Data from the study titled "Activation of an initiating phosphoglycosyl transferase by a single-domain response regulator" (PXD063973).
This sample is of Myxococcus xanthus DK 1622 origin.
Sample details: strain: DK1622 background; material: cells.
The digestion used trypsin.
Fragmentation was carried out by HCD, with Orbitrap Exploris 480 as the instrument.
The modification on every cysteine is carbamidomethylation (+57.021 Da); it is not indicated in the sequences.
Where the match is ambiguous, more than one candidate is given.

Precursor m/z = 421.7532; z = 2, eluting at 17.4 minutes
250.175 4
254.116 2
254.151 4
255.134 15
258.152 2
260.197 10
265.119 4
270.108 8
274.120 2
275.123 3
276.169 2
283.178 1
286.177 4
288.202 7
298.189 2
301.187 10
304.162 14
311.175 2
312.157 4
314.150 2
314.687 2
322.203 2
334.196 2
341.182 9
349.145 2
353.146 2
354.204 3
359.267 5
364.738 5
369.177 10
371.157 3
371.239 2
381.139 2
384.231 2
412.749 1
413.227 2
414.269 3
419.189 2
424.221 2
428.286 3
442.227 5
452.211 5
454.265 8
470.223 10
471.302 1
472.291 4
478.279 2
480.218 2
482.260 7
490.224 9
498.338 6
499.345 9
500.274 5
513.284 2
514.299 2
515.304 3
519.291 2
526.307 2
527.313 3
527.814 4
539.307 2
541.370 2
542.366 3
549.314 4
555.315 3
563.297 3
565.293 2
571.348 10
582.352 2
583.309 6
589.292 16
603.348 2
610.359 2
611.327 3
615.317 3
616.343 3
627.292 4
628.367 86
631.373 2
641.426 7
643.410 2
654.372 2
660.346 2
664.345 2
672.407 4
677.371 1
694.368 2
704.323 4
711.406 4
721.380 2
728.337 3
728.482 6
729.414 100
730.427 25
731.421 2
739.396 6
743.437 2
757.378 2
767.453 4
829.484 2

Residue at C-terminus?
Lysine, written K.

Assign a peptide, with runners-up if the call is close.
ITGPDVIK
Estimated confidence: 95%

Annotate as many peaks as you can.
254.151: b3-H2O
260.197: y2
270.108: GPD internal
286.177: y5++
312.157: PDV internal
314.687: y6++
359.267: y3
369.177: GPDV internal
371.157: TGPD internal
412.749: parent-H2O++
555.315: a6
565.293: b6-H2O
571.348: y5
583.309: b6
610.359: y6-H2O
628.367: y6
711.406: y7-H2O
729.414: y7

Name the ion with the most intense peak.
m/z 729.414, ion y7, the last 7 residues (TGPDVIK), charge 1+.

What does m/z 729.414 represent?
The peak at m/z 729.414 is y7: the last 7 residues (TGPDVIK), charge 1+.

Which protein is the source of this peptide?
Propionyl-CoA carboxylase beta chain (pccB, Q1DDA0), residues 198 to 205.

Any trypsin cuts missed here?
Missed cleavages: none.